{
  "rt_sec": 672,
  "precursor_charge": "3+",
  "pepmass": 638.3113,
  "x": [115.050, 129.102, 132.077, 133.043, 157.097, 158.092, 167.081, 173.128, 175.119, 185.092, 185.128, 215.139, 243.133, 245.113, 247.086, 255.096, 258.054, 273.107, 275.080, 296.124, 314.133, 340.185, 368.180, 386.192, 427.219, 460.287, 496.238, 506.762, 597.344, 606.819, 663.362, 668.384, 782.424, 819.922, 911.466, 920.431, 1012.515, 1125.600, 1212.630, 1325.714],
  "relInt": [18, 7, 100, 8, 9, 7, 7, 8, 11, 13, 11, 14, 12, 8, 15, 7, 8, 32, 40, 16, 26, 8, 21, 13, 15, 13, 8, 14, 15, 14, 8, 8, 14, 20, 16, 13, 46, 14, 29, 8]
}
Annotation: 175.119 (y_1 +R); 460.287 (y_4 +TLA); 597.344 (y_5 +H); 668.384 (y_6 +A); 782.424 (y_7 +N); 911.466 (y_8 +E); 1012.515 (y_9 +T); 506.762 (y_9^2+); 1125.600 (y_10 +I); 1212.630 (y_11 +S); 606.819 (y_11^2+); 1325.714 (y_12 +L); 663.362 (y_12^2+); 819.922 (y_15^2+ +PSQ[Deamidated]); 275.080 (b_2 +NC[Carbamidomethyl]); 158.092 (y_1-NH3); 258.054 (b_2-NH3); 247.086 (a_2); 157.097 (PS-CO internal); 167.081 (PS-H2O internal); 185.092 (PS internal); 185.128 (LA internal); 215.139 (IT internal); 243.133 (Q[Deamidated]L internal); 296.124 (PSQ[Deamidated]-H2O internal); 314.133 (PSQ[Deamidated] internal); 427.219 (PSQ[Deamidated]L internal); 133.043 (immonium C(cam))
Peptide call: NC[Carbamidomethyl]PSQ[Deamidated]LSITENAHTLAR, 95%
Molecular formula: C78H129N25O29S
Calculated monoisotopic mass: 1911.9109 Da
Precursor error: +0.6 ppm
Intensity explained: 64%
Source protein: Fructose-bisphosphate aldolase (fba, Q86A67)
Protein's organism: Dictyostelium discoideum
Observed mass: 1911.912 Da

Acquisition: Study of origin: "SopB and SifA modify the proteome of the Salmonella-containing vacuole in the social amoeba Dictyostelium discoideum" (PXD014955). Species listed for the study: Dictyostelium discoideum and Salmonella enterica subsp. enterica serovar Typhimurium str. 14028S. Conditions of this sample: fraction: gel slice 6. Digested with trypsin. Run on Q Exactive, fragmented with HCD.